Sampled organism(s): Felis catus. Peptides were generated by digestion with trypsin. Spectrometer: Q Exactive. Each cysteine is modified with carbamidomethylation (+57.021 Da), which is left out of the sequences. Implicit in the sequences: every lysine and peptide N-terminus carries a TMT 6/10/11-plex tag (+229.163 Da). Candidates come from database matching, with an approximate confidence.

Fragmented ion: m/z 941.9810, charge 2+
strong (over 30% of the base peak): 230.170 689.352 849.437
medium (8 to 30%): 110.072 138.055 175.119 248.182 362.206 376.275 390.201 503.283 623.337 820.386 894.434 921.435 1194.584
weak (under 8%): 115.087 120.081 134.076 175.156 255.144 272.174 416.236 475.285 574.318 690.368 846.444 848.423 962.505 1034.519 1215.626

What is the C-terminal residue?
Lysine (K).

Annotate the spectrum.
376.28: y1 | 623.34: y3 | 849.44: y5 | 390.20: b1 | 503.28: b2 | 574.32: b3 | 689.35: b4 | 820.39: b5 | 921.44: b6 | 1034.52: b7 | 362.21: a1 | 475.29: a2 | 230.17: intact tag

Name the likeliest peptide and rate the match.
CLADMTLPECSK
Estimated confidence: 99%
Also possible: -

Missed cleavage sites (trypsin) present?
Count: 0.

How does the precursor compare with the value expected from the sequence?
Calculated m/z: 941.9775; error: +3.7 ppm.

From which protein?
Albumin domain-containing protein (AFM, A0ABI7XFI2), residues 77 to 88.

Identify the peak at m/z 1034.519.
m/z 1034.519 is identified as b7, representing the first 7 residues (CLADMTL), charge 1+.